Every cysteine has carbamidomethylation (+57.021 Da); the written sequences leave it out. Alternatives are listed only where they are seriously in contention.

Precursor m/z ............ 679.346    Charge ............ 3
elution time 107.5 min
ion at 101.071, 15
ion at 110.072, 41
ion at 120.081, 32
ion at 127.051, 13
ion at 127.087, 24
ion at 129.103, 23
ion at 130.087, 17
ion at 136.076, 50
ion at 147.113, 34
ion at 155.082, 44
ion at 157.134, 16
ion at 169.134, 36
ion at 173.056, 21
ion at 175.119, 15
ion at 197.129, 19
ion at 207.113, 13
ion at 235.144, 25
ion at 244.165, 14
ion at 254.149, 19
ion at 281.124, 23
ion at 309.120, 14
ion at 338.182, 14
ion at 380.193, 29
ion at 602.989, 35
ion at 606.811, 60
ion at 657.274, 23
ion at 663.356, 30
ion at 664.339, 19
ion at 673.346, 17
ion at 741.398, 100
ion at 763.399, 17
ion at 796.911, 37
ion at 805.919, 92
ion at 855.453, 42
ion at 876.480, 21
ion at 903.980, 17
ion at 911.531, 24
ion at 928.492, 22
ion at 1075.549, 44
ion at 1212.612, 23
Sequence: GDGPVEGVIHFQQQGSGPVK (99%)
Molecular formula: C89H138N26O29
Backbone bonds with an ion: 10 of 19
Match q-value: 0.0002
Source protein: Superoxide dismutase 1, soluble (SOD1, A0A8V0YJA6)
Precursor neutral mass: 2035.016 Da
Peak labels: y1 +K at 147.113, y9 at 928.492, y10 +F at 1075.549, y11 +H at 1212.612, y11^2 at 606.811, y12^2 +I at 663.356, y14^2 +GV at 741.398, y15^2 +E at 805.919, y16^2 +V at 855.453, y17^2 +P at 903.980, y17^3 at 602.989, b2 +GD at 173.056, y1-18 at 129.103, y1-17 at 130.087, y5-18^2 at 235.144, y15-18^2 at 796.911, b4-18 at 309.120, parent-18^3 at 673.346, int GP-28 at 127.087, int GP at 155.082, int PV-28 at 169.134, int PV at 197.129, int GPV at 254.149, imm. Q at 101.071, imm. H at 110.072, imm. F at 120.081

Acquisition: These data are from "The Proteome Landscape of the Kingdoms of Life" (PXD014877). Experimental condition: organism: Gallus gallus; fraction: high-pH fraction 7. Protease for the digest: trypsin. The measurements used Q Exactive as the mass spectrometer and HCD for fragmentation.